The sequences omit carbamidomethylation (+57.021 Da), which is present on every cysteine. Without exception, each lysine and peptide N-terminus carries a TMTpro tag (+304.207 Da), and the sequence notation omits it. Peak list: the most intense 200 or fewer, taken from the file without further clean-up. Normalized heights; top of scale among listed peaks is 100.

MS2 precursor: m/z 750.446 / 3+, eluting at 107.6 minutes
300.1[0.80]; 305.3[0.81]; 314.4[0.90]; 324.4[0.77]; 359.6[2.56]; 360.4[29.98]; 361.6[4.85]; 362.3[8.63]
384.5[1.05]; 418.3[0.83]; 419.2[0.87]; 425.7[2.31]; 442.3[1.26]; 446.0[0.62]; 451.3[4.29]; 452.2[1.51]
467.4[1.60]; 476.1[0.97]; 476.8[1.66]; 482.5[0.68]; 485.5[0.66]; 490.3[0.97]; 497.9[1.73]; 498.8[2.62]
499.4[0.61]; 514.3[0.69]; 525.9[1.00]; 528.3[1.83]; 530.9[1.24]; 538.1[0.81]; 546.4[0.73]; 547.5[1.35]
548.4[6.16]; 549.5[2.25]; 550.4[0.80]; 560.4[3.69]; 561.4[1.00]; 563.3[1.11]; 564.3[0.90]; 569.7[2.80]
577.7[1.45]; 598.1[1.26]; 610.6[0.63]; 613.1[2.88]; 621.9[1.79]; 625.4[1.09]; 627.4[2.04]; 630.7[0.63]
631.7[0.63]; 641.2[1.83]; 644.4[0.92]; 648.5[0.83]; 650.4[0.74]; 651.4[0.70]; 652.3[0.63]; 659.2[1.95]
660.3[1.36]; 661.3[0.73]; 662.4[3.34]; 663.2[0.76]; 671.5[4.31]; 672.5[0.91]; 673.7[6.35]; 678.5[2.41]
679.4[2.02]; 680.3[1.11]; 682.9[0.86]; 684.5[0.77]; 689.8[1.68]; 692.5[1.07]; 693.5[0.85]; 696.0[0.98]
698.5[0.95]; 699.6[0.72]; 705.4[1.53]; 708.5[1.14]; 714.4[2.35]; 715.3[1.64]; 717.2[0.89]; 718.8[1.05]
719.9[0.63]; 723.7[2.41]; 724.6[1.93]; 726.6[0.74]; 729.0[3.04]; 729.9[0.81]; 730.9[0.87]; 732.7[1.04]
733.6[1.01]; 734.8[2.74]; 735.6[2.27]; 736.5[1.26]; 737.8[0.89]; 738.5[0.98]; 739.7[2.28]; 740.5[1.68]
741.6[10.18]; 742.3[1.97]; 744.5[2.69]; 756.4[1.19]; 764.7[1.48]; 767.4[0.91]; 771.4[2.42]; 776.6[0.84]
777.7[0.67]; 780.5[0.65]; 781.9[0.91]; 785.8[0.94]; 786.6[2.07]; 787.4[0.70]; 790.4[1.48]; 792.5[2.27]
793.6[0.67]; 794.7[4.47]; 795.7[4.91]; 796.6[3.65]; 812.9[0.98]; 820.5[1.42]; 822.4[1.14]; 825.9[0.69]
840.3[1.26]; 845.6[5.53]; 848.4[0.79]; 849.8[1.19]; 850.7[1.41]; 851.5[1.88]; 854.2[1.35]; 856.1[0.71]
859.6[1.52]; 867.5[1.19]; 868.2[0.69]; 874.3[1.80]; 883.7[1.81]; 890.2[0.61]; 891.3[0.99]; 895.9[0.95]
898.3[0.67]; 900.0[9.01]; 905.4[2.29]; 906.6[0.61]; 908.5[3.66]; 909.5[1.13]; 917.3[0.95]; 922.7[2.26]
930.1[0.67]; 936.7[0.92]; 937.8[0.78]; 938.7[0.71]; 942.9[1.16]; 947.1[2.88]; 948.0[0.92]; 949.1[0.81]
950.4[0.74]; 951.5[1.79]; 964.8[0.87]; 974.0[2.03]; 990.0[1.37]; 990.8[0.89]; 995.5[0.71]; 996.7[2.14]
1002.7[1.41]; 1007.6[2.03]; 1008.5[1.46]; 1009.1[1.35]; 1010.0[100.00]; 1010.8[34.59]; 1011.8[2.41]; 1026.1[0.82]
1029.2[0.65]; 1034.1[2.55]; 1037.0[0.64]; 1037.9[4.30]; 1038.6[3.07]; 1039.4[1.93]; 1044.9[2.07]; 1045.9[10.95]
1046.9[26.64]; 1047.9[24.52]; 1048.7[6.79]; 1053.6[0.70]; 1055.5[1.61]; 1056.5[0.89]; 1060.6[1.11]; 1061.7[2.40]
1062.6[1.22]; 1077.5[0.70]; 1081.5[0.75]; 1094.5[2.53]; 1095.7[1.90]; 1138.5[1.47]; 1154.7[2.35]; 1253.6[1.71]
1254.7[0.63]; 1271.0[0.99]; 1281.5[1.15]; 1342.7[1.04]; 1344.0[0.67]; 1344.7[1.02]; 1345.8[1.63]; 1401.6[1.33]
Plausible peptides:
1) TGSENDFVVLKK (90%)
Mods: only the fixed ones; Molecular formula: C83[13C]21H172N18[15N]6O29; Calculated monoisotopic mass: 2248.3249 Da; Matched intensity: 8%; Cleavages seen: 6 of 11; Taxon: Homo sapiens; Neutral mass: 2248.316 Da; Residues the ladder does not order: G2-N5, F7-V8, L10-K11
Fragment annotation: 451.3 = y1, 452.2 = y1 13C, 548.4 = y4 2+, 627.4 = b9 2+, 671.5 = y6 2+, 729.0 = y7 2+, 900.0 = b11 2+, 908.5 = b6, 909.5 = b6 13C, 922.7 = y11 2+, 996.7 = y3, 1154.7 = b8

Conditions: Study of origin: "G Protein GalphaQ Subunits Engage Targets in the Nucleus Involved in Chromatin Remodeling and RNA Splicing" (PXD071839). Sample: Homo sapiens. Conditions of this sample: strain: HEK293A; material: cells; extract: streptavidin pulldown of biotinylated proteins; multiplexed conditions: Galphaq(Q209L)-TurboID, Galphaq(wild type)-TurboID, TurboID-CaaX control. Peptides were produced with trypsin as the protease. Acquired on Orbitrap Fusion with CID. Low-resolution MS/MS; allow 0.5 m/z on fragment masses.